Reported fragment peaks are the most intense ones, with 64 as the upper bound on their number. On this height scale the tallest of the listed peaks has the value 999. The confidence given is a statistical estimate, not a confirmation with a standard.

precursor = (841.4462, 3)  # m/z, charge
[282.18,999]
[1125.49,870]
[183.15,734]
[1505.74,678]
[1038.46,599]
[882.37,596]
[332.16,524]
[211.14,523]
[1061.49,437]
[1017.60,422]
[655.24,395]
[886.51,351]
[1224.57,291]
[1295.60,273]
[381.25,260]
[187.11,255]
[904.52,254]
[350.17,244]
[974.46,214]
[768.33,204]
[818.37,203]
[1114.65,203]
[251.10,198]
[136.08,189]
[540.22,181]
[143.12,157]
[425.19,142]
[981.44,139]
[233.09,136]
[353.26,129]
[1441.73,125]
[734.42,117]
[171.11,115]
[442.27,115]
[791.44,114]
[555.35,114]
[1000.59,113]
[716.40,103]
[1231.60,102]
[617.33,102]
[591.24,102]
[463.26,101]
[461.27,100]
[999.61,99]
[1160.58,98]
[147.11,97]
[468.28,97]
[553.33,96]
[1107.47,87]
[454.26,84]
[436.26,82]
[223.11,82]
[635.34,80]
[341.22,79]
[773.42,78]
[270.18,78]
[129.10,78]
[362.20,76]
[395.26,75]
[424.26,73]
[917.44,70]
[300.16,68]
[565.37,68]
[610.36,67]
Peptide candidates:
1) YSVLTAVGLLPIAVSGVNIDDMM[+15.9949]K (0.55)
2) YSVLTAVGLLPIAVSGVNIDDM[+15.9949]MK (0.45)
Assigned peaks (top candidate):
internal PIA	282.18
y10	1125.49
internal LP-CO	183.15
y14	1505.74
y9	1038.46
y7	882.37
b3-H2O	332.16
internal LP	211.14
y10-CH4SO	1061.49
b10	1017.60
y5	655.24
b9-H2O	886.51
y11	1224.57
y12	1295.60
internal GLLP	381.25
internal SV	187.11
b9	904.52
b3	350.17
y9-CH4SO	974.46
y6	768.33
y7-CH4SO	818.37
b11	1114.65
b2	251.10
Imm-Y	136.08
y4	540.22
internal AV-CO	143.12
y3	425.19
y8	981.44
b2-H2O	233.09
y14-CH4SO	1441.73
b7	734.42
internal AV	171.11
b7-H2O	716.40
y12-CH4SO	1231.60
b6-H2O	617.33
y5-CH4SO	591.24
b4	463.26
y1	147.11
internal PIAVS	468.28
a2	223.11
b6	635.34
internal AVGL	341.22
b8-H2O	773.42
internal VGL	270.18
y1-H2O	129.10
internal LPIA	395.26
y8-CH4SO	917.44

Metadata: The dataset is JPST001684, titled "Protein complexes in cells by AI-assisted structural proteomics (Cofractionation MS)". Organism(s): Bacillus subtilis subsp. subtilis str. 168. The sample: strain: 168. The sample was digested using trypsin. Instrument used: Q Exactive.